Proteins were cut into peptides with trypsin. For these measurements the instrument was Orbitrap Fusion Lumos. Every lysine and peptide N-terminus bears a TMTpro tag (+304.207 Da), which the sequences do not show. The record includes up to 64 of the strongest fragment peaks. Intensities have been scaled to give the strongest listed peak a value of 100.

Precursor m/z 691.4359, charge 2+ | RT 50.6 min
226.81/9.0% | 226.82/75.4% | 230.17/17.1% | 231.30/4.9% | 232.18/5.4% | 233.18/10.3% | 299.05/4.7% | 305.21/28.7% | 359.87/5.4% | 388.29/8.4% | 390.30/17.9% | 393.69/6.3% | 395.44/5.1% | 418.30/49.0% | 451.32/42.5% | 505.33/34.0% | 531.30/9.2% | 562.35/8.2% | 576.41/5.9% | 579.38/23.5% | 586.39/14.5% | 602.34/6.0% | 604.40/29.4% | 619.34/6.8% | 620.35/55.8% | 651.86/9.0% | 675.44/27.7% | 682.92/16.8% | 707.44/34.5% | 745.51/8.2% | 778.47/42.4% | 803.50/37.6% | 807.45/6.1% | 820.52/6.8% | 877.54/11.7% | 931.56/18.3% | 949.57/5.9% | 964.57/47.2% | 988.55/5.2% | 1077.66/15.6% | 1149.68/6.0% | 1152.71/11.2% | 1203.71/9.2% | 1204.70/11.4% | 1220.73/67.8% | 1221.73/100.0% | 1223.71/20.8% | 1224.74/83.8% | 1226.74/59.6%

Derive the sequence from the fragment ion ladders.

The precursor m/z of 691.4359 at charge 2+ translates to a neutral mass of 1380.857 Da.

From the C-terminus, the y series, with water plus one proton (19.018) as its origin:
y1 451.32: +432.30 = K(+304.21)
y2 579.38: +128.06 = Q
y3 707.44: +128.06 = Q
y4 778.47: +71.03 = A
y5 877.54: +99.07 = V
y6 964.57: +87.03 = S
The gap from the last y ion to the whole peptide (MH+) is 417.29, which corresponds to L/I with the terminal +304.21

From the N-terminus, the b series, with one proton (1.007) as its origin:
b1 418.30: +417.29 = L/I with the terminal +304.21
b2 505.33: +87.03 = S
b3 604.40: +99.07 = V
b4 675.44: +71.04 = A
b5 803.50: +128.06 = Q
b6 931.56: +128.06 = Q
How far from the last b ion to MH+ minus water? 432.29 = K(+304.21)

Answer: the peptide is LSVAQQK, with calculated mass 1380.859 Da. These steps cannot tell L from I.

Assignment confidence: very strong
Annotated peaks: y1 +K = 451.32 | y2 +Q = 579.38 | y3 +Q = 707.44 | y4 +A = 778.47 | y5 +V = 877.54 | y6 +S = 964.57 | b1 +L = 418.30 | b2 +S = 505.33 | b3 +V = 604.40 | b4 +A = 675.44 | b5 +Q = 803.50 | b6 +Q = 931.56 | y2-NH3 = 562.35 | b3-H2O = 586.39 | a1 = 390.30 | a3 = 576.41 | prec-NH3++ = 682.92 | intact tag = 305.21